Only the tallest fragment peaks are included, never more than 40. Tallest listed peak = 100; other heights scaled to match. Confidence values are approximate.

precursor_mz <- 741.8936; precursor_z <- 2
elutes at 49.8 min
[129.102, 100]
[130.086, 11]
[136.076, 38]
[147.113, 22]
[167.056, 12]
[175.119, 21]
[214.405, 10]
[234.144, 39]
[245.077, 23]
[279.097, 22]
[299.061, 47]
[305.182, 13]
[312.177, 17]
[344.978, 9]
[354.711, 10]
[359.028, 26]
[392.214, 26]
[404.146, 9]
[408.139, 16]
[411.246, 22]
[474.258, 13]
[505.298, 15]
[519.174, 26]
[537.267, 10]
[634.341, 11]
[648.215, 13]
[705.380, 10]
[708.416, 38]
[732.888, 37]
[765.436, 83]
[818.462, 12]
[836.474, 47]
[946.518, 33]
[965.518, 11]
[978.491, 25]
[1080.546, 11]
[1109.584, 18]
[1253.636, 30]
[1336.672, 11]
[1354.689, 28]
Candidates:
* KTGSYGALAEISASK, 0.99
Modified residues: none; Intensity explained: 50%; Bonds covered: 12 of 14; Measured neutral mass: 1481.773 Da; Order not fixed by the main ion series: G3-S4, G6-A7
Peak identities: 147.113: y1, 234.144: y2, 305.182: y3, 392.214: y4, 505.298: y5, 634.341: y6, 705.380: y7, 818.462: y8, 946.518: y10, 1109.584: y11, 1253.636: y13, 1354.689: y14, 537.267: b5, 978.491: b10, 1336.672: b14, 129.102: y1-H2O, 130.086: y1-NH3, 732.888: p-H2O^2, 136.076: imm. Y

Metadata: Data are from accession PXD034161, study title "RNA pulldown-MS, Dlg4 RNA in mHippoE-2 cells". The sample derives from Mus musculus. The study seeks RNA-binding proteins that prefer m6A-modified RNA, using a biotinylated RNA bait from a known m6A site in the Dlg4 (PSD-95) mRNA 3'-UTR. Lysates of a mouse hippocampal cell line were pulled down with m6A-RNA, unmodified A-RNA or no RNA, and the eluates were compared by proteomics. Experimental condition: strain: mHippoE-2; material: hippocampal cell line lysate; extract: RNA pulldown, streptavidin-agarose, biotin elution. Enzyme: trypsin. Source instrument: Q Exactive HF.